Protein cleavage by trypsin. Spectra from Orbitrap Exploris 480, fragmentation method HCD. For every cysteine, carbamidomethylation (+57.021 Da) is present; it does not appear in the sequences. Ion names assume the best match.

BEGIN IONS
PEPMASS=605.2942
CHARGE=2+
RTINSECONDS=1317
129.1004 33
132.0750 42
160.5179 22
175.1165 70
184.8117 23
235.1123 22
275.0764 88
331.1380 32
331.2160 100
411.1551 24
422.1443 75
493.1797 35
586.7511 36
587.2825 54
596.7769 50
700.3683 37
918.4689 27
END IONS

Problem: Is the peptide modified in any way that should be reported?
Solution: Nope.

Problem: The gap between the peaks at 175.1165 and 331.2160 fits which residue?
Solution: Delta = 156.0995; match: arginine (R) (residue mass 156.1011).

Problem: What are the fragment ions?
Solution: y1 +R at 175.1165; y2 +R at 331.2160; b2 +NC at 275.0764; b3 +F at 422.1443; b4 +A at 493.1797; y5-NH3 at 587.2825; y6-NH3 at 700.3683; y8-NH3 at 918.4689; prec-NH3(2+) at 596.7769

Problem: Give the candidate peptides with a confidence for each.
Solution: NCFAIASDRR (prob. 0.99)

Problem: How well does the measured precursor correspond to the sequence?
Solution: That is an error of +1.5 ppm, since the calculated m/z is 605.2933.